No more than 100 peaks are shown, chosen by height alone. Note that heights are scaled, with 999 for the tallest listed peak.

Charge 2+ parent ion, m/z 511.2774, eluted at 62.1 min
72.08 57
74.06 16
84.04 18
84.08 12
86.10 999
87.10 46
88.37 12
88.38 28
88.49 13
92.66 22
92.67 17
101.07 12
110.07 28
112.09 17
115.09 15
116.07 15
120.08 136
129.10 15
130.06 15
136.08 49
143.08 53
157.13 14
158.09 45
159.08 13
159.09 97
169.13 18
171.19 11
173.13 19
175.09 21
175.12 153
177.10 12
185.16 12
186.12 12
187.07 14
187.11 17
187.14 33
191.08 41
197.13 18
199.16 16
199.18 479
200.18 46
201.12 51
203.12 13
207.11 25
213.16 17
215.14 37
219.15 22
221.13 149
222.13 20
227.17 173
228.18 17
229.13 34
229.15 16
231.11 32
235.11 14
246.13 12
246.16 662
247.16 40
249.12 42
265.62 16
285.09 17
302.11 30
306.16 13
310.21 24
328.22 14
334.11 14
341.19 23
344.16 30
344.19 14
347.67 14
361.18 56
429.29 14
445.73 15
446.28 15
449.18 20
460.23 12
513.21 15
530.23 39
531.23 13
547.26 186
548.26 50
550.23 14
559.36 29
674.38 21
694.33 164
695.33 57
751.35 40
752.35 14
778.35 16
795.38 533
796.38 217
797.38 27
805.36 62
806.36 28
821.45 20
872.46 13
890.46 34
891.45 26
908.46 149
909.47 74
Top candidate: ILTFWDAR
Assignment confidence: confident
Mods: none | Elemental formula: C49H72N12O12 | Intensity explained: 81% | Bond coverage: 7 of 7 | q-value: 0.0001 | Precursor neutral mass: 1020.540 Da | Specificity: one end was not made by the enzyme | Stretches of unproven order: none
Fragment ions:
mz,ion
86.10,Imm-L/I
246.16,y2
795.38,y6
199.18,a2
796.38,y6+i
547.26,y4
227.17,b2
694.33,y5
175.12,y1
221.13,int. TF-CO
908.46,y7
120.08,Imm-F
159.09,Imm-W
909.47,y7+i
695.33,y5+i
361.18,y3
548.26,y4+i
87.10,Imm-L/I+i
200.18,a2+i
158.09,y1-NH3
249.12,int. TF
247.16,y2+i
530.23,y4-NH3
215.14,int. LT
229.13,y2-NH3
187.14,int. LT-CO
231.11,int. TF-H2O
344.16,y3-NH3
302.11,int. WD
797.38,y6+2i
310.21,b3-H2O
222.13,int. TF-CO+i
449.18,int. FWD
197.13,int. LT-H2O
228.18,b2+i
112.09,Imm-R-NH3
74.06,Imm-T
265.62,y4-NH3^2
778.35,y6-NH3
445.73,y7-H2O^2
328.22,b3
187.07,int. DA
347.67,y5^2
531.23,y4-NH3+i

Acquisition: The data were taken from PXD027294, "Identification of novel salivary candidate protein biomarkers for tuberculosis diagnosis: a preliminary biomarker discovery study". The sample is from Homo sapiens. Saliva from people presenting with symptoms suggestive of tuberculosis was profiled by label-free shotgun proteomics to find candidate diagnostic protein biomarkers. Eleven confirmed TB cases were age-matched with eleven patients with other respiratory diseases, and pooled TB and non-TB samples were also run. Conditions of this sample: material: saliva. For digestion, trypsin was used. Fragmentation: HCD; instrument: Q Exactive.